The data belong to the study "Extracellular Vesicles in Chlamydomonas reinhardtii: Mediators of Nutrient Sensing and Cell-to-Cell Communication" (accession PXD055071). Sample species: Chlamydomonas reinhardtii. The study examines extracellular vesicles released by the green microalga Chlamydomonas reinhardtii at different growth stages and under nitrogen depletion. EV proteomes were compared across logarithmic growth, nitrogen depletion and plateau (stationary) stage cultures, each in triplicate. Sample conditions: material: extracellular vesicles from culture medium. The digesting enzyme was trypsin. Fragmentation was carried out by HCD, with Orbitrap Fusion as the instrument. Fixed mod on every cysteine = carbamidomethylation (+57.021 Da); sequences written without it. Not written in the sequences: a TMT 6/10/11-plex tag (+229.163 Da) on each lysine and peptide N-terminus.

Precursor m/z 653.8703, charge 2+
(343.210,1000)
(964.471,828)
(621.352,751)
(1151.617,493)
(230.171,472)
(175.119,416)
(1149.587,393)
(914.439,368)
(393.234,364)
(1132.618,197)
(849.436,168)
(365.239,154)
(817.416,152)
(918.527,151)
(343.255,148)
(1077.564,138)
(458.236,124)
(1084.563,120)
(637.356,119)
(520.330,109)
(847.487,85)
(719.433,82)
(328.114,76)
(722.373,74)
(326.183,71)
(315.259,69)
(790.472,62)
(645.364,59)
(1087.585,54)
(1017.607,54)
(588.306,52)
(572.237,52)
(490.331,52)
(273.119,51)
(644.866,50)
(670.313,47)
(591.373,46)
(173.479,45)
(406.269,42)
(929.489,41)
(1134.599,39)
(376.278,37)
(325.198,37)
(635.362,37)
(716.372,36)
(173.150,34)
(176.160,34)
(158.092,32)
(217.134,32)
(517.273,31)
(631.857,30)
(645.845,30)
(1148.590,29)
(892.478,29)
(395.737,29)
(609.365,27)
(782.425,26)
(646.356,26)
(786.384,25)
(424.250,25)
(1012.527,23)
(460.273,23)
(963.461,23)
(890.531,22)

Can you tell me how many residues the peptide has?
10 residues in total.

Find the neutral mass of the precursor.
1305.726 Da, where the mass equals 2 times (m/z − 1.00728).

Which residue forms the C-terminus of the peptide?
R (arginine).

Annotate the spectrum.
{"y1 +R": 175.119, "y5": 517.273, "y6 +A": 588.306, "y7 +Q": 716.372, "y8 +T": 817.416, "y9 +F": 964.471, "b1 +L": 343.255, "b2 +F": 490.331, "b3 +T": 591.373, "b4 +Q": 719.433, "b5 +A": 790.472, "b6 +G": 847.487, "b7 +A": 918.527, "b8 +V": 1017.607, "b9 +D": 1132.618, "y1-NH3": 158.092, "y2-NH3": 273.119, "a1": 315.259, "a7": 890.531, "precursor-H2O++": 644.866, "precursor-NH3++": 645.364, "tag ion": 230.171}

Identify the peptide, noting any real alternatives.
1. LFTQAGAVDR	firm

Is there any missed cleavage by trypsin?
Missed sites: 0.

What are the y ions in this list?
y1, y5, y6, y7, y8 and y9.

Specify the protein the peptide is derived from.
Intraflagellar transport protein 122 homolog (IFT122, H9CTG6), residues 652 to 661.

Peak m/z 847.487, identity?
The peak at m/z 847.487 is assigned to b6, which represents the first 6 residues (LFTQAG), charge 1+.